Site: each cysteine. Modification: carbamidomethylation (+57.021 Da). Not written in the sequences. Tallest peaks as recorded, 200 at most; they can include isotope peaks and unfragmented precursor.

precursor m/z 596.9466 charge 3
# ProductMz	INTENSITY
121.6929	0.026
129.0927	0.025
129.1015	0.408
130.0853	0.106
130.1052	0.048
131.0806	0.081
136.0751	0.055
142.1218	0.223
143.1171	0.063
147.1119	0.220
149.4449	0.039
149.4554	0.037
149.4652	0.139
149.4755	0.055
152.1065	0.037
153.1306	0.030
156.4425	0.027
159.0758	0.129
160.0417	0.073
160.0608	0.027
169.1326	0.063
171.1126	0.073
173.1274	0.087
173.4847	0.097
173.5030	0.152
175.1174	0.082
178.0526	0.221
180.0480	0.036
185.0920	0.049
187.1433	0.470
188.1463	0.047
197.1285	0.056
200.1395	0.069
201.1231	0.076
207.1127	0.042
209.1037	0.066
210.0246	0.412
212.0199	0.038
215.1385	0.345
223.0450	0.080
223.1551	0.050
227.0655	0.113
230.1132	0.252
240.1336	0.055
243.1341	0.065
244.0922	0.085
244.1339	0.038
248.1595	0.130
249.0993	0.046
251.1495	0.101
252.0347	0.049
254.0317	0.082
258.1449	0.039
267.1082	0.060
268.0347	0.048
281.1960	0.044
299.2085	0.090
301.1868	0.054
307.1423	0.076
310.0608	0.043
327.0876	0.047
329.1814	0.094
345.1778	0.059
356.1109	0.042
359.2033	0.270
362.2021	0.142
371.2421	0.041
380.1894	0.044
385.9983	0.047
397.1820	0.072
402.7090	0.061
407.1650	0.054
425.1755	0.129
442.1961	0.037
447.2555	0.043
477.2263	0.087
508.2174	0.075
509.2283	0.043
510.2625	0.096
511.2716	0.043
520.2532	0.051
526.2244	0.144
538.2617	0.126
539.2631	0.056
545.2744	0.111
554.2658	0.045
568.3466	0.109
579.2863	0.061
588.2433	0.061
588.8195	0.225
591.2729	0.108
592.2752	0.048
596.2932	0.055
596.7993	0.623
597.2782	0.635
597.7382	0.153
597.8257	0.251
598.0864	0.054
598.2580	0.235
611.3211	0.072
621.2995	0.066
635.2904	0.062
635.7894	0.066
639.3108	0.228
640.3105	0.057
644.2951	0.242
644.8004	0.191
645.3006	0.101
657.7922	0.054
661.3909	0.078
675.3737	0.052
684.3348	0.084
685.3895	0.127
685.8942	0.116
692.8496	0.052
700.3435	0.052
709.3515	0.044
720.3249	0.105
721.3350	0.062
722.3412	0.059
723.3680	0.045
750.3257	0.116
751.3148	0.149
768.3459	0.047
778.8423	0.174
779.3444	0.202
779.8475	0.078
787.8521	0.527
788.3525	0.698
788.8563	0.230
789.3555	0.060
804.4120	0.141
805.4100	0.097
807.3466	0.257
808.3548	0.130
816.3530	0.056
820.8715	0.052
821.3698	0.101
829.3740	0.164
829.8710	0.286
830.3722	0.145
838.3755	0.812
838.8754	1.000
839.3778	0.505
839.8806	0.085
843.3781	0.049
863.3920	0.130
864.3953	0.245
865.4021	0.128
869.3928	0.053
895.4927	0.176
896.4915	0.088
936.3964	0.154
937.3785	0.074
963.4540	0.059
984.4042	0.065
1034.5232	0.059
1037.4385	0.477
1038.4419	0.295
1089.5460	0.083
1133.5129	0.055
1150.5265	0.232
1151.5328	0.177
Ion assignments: 838.8754 is y15++ 13C, 838.3755 is y15++, 788.3525 is y14++ 13C, 787.8521 is y14++, 839.3778 is y15++ 13C2, 1037.4385 is y9, 187.1433 is a2, 129.1015 is y1-H2O, 215.1385 is b2, 1038.4419 is y9 13C, 829.8710 is y15-NH3++, 807.3466 is y7, 230.1132 is y4-H2O++, 644.2951 is y11++, 1150.5265 is y10, 788.8563 is y14++ 13C2, 639.3108 is b6, 147.1119 is y1, 779.3444 is y14-NH3++, 644.8004 is y11++ 13C, 1151.5328 is y10 13C, 778.8423 is y14-H2O++, 829.3740 is y15-H2O++, 936.3964 is y8, 830.3722 is y15-NH3++ 13C, 362.2021 is y3, 248.1595 is y2, 808.3548 is y7 13C, 159.0758 is TG internal, 425.1755 is GTEH internal, 750.3257 is y13-H2O++, 591.2729 is y5, 130.0853 is y1-NH3, 720.3249 is y6, 251.1495 is HL internal, 645.3006 is y11++ 13C2, 477.2263 is y4, 839.8806 is y15++ 13C3, 244.0922 is EN internal, 131.0806 is TG-CO internal, 779.8475 is y14-NH3++ 13C, 621.2995 is b6-H2O, 635.7894 is y11-NH3++, 635.2904 is y11-H2O++, 721.3350 is y6 13C, 267.1082 is EH internal, 789.3555 is y14++ 13C3, 345.1778 is y3-NH3, 640.3105 is b6 13C, 197.1285 is b2-H2O, 1133.5129 is y10-NH3, 223.1551 is HL-CO internal, 130.1052 is y1-H2O 13C, 592.2752 is y5 13C, 188.1463 is a2 13C, 249.0993 is EH-H2O internal
Interpretation: ITGTEHLTESENDNTK [confident, 99%]
Mods: none
Formula: C72H117N21O32
Calculated mass: 1787.8174 Da
Intensity explained: 53%
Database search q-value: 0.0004
Protein match: PDZ and LIM domain protein 5 (Pdlim5, Q8CI51)
Protein's organism: Mus musculus
Neutral mass: 1787.818 Da
Termini: one end was not made by the enzyme

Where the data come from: Taxonomy: Mus musculus. The protease used was trypsin. Mass spectrometer Orbitrap Fusion Lumos, fragmentation HCD.